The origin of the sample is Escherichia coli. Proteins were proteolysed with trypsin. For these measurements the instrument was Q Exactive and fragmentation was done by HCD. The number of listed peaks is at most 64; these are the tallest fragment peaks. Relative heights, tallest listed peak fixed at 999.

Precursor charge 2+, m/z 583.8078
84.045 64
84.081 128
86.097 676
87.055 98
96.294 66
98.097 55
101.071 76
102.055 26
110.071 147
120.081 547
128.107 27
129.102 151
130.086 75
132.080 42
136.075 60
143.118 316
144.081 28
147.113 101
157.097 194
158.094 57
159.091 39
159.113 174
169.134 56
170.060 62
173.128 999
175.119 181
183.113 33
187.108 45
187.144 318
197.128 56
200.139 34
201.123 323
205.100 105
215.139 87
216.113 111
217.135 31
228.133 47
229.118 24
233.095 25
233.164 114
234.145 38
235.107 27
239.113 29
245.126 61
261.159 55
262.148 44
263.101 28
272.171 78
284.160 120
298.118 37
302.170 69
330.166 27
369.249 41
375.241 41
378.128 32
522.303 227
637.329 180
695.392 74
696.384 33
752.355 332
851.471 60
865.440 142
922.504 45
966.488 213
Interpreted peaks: 86.097 [imm L/I], 120.081 [imm F], 158.094 [y_1-NH3], 173.128 [a_2], 175.119 [y_1], 183.113 [b_2-H2O], 187.144 [internal-LT-CO], 197.128 [internal-LT-H2O], 201.123 [b_2], 215.139 [internal-LT], 229.118 [internal-LD], 233.164 [internal-FL-CO], 235.107 [internal-DF-CO], 245.126 [y_2-NH3], 261.159 [internal-FL], 262.148 [y_2], 263.101 [internal-DF], 284.160 [b_3-H2O], 302.170 [b_3], 330.166 [internal-TLD], 378.128 [internal-DDF], 522.303 [y_4], 637.329 [y_5], 752.355 [y_6], 865.440 [y_7], 966.488 [y_8]
Leading candidate: SLTLDDFLSR, 0.99
Modifications: none
Chemical formula: C51H83N13O18
Calculated monoisotopic mass: 1165.5979 Da
Precursor error: +2.7 ppm
Share of listed intensity explained: 64%
Cleavages seen: 7 of 9
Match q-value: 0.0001
Protein match: Uncharacterized Nudix hydrolase NudL (nudL, Q8XCQ2)
Taxon: Escherichia coli
Order not shown by the fragments: S1-L2, F7-L8